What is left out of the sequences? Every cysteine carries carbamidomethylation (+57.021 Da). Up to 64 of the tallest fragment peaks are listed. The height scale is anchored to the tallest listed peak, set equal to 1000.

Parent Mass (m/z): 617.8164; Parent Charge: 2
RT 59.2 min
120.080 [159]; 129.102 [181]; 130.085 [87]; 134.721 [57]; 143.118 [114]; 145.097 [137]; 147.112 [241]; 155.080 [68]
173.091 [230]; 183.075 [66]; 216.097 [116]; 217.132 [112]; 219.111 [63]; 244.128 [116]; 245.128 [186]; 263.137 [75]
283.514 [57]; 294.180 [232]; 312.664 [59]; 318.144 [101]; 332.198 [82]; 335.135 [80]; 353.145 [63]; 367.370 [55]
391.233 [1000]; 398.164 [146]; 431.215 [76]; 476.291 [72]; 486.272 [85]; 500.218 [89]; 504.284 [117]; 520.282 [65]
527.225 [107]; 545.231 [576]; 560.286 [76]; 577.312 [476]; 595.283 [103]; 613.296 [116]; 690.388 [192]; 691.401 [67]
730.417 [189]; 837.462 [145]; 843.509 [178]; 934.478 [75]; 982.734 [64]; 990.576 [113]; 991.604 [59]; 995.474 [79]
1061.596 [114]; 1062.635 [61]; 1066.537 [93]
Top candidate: [Glu->pyro-Glu]-EATNFLWPFK
Probability: 75%
Precursor neutral mass: 1233.618 Da
Ion assignments:
391.233	y3
545.231	b5
577.312	y4
147.112	y1
294.180	y2
173.091	int(AT)
690.388	y5
245.128	int(PF)
129.102	y1-H2O
120.080	imm. F
398.164	b4
837.462	y6
145.097	int(AT-CO)
216.097	int(TN)
217.132	int(PF-CO)
527.225	b5-H2O
130.085	y1-NH3
560.286	y4-NH3
934.478	y7-NH3
155.080	a2
183.075	b2

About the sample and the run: The sample was taken from Caenorhabditis elegans. Protein digestion was performed with trypsin. The measurements used Orbitrap Exploris 480 as the mass spectrometer and HCD for fragmentation.